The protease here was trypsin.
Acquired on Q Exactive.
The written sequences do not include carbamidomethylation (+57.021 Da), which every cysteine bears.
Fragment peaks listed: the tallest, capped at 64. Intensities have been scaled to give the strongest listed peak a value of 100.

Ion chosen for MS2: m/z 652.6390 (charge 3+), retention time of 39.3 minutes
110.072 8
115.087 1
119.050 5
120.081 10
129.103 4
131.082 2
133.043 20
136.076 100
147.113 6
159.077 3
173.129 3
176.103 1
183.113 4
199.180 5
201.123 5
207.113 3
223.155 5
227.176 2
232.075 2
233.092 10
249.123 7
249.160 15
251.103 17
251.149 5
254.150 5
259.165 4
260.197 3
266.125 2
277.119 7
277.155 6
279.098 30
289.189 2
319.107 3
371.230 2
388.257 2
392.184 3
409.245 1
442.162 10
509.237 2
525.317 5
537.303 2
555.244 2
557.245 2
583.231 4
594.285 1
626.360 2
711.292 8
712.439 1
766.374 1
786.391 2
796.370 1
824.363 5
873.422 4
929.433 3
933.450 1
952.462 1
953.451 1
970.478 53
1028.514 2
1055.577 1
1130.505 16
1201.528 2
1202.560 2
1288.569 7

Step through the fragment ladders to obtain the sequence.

The precursor at m/z 652.6390, charge 3+, has a neutral mass of 1954.895 Da.

y series read C-terminus first; origin at water plus a proton (19.018):
y1 147.113: +128.095 = K
y2 260.197: +113.084 = L/I
y3 388.257: +128.060 = Q
y4 525.317: +137.060 = H
y5 626.360: +101.043 = T
y6 786.391: +160.031 = C(+57.02)
y7 873.422: +87.031 = S
y8 970.478: +97.056 = P
y9 1130.505: +160.027 = C(+57.02)
y10 1201.528: +71.023 = A
y11 1288.569: +87.041 = S
From the last y ion up to MH+: 667.33 = a stretch that the mass alone does not identify

b series (read from the N-terminus; start 1.007, a proton):
b2 279.098: +278.091 = a gap that fits D + Y, or F + M, or M + M(+15.99) (order open)
b3 442.162: +163.064 = Y
b4 555.244: +113.082 = L/I

Between the cleavages of b 555.244 and y 1288.569, by the precursor mass: 113.10 = L/I

These steps get as far as (278.091 Da)YLLSACPSCTHQLK, leaving the gaps open. I and L are not distinguished.

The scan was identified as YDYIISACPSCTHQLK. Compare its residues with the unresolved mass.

YD weighs 278.090, for the gap of 278.091.
Calculated mass 1954.892 Da; observed 1954.895 Da.

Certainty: 99%
Peak identities: 110.072 Imm-H, 129.103 y1-H2O+, 131.082 internal-SA-CO, 133.043 Imm-C(cam), 136.076 Imm-Y, 147.113 y1+, 159.077 internal-SA, 173.129 internal-IS-CO, 183.113 internal-IS-H2O, 199.180 internal-II-CO, 201.123 internal-IS, 227.176 internal-II, 232.075 internal-AC, 249.160 internal-YI-CO, 251.103 a2+, 260.197 y2+, 266.125 internal-HQ, 277.155 internal-YI, 279.098 b2+, 319.107 internal-SAC, 371.230 y3-NH3+, 388.257 y3+, 392.184 internal-DYI, 442.162 b3+, 525.317 y4+, 555.244 b4+, 557.245 y9-NH3++, 583.231 internal-PSCTH, 626.360 y5+, 711.292 internal-PSCTHQ, 786.391 y6+, 873.422 y7+, 952.462 y8-H2O+, 953.451 y8-NH3+, 970.478 y8+, 1130.505 y9+, 1201.528 y10+, 1288.569 y11+